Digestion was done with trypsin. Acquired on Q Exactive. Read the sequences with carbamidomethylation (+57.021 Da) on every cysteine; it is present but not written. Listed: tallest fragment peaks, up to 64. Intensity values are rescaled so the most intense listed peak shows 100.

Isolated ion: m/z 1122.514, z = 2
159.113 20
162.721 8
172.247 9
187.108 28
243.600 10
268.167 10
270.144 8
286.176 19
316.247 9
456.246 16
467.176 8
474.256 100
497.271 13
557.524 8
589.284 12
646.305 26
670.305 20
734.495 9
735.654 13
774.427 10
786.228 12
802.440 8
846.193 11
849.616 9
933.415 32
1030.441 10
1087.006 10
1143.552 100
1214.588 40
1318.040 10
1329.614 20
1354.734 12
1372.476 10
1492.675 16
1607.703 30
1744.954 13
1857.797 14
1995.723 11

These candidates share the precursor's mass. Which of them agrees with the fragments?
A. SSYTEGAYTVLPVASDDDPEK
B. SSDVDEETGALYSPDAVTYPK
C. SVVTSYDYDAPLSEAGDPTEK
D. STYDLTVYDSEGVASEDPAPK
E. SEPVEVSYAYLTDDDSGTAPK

C: SVVTSYDYDAPLSEAGDPTEK.

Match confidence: firm
Assignments: 159.113 a2; 187.108 b2; 268.167 b3-H2O; 286.176 b3; 456.246 b5-H2O; 467.176 internal TSYD; 474.256 b5; 589.284 y5; 646.305 y6; 933.415 y9; 1030.441 b9; 1143.552 y11; 1214.588 y12; 1329.614 y13; 1492.675 y14; 1607.703 y15; 1857.797 y17